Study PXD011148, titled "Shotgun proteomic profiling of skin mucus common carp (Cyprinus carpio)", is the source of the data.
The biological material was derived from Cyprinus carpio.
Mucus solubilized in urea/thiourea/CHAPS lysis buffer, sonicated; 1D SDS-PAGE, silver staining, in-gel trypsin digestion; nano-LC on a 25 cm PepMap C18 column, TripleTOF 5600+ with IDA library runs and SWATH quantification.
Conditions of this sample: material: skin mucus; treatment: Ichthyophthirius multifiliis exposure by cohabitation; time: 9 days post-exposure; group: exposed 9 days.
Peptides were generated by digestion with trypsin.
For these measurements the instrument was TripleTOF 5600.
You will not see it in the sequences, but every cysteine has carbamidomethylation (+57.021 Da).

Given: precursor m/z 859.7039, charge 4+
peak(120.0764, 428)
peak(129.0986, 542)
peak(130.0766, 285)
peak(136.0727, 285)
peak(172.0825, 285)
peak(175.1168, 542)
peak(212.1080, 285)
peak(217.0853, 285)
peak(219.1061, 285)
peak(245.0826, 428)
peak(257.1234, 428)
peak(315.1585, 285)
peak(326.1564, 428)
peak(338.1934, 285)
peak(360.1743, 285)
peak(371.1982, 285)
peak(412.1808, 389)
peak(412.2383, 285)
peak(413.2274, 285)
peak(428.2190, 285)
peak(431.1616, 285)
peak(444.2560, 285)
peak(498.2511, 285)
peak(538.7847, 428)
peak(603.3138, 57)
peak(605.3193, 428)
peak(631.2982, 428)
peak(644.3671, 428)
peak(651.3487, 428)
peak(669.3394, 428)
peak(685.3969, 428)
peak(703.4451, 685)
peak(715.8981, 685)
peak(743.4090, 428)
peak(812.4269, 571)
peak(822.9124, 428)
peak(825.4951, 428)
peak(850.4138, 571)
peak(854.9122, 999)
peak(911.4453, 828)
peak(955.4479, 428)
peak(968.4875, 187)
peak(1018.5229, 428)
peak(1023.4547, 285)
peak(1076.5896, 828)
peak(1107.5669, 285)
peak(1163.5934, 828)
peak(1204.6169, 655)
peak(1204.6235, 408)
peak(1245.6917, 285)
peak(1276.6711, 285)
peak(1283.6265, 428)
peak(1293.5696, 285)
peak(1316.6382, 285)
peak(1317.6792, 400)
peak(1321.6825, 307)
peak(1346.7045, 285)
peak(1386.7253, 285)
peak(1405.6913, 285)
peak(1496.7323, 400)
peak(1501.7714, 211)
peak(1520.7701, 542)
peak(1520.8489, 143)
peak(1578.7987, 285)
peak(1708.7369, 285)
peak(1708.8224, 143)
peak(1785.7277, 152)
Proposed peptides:
* ILQDYKSLQDIIAILGMDELSEEDKLTVSR (prob. 90%)
Modifications: none | Elemental formula: C150H251N37O52S | Matched intensity: 34% | Protein match: ATP synthase subunit beta (LOC109070342, A0A9Q9WVR0) | Residues: 417-446 | Measured neutral mass: 3434.786 Da
Fragment annotation:
175.1168 y(1) +R
703.4451 y(6)
538.7847 y(9)(2+) +EED
1163.5934 y(10) +S
1276.6711 y(11) +L
1405.6913 y(12) +E
1520.7701 y(13) +D
1708.8224 y(15) +GM
854.9122 y(15)(2+)
911.4453 y(16)(2+) +L
669.3394 y(18)(3+) +AI
1204.6235 b(10)
1317.6792 b(11) +I
715.8981 b(12)(2+) +I
444.2560 y(4)-H2O
1107.5669 y(20)-H2O(2+)
743.4090 b(6)-H2O
1578.7987 b(28)-H2O(2+)